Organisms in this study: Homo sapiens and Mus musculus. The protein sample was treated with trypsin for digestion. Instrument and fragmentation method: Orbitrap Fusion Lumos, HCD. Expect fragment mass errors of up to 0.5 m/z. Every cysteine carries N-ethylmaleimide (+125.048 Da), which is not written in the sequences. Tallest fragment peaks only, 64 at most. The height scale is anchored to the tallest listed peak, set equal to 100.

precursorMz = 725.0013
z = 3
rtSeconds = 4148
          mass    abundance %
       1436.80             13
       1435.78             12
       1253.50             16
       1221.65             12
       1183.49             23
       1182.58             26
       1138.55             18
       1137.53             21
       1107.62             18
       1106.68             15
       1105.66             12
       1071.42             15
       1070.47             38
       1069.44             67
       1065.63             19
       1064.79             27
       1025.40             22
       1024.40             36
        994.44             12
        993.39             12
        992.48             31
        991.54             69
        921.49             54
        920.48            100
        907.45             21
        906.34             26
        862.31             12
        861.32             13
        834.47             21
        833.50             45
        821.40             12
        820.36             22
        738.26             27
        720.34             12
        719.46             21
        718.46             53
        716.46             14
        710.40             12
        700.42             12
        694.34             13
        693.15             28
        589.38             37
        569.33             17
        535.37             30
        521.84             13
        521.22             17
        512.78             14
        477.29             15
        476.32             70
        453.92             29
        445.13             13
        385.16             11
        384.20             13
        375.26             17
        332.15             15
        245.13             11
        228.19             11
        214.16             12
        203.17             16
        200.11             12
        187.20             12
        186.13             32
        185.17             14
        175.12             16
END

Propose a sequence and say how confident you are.
#1 CNEEHPAYLASDEITTVR (99%)

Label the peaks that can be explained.
175.12 (y1); 375.26 (y3); 453.92 (b7²⁺); 476.32 (y4); 477.29 (y4 iso1); 535.37 (b8²⁺); 589.38 (y5); 700.42 (y6-H2O); 718.46 (y6); 719.46 (y6 iso1); 738.26 (b5); 833.50 (y7); 834.47 (y7 iso1); 906.34 (b7); 920.48 (y8); 921.49 (y8 iso1); 991.54 (y9); 992.48 (y9 iso1); 1069.44 (b8); 1070.47 (b8 iso1); 1182.58 (b9); 1183.49 (b9 iso1); 1253.50 (b10); 1435.78 (y13)

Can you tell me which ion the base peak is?
mz=920.48; ion=y8; description=the last 8 residues (SDEITTVR), charge 1+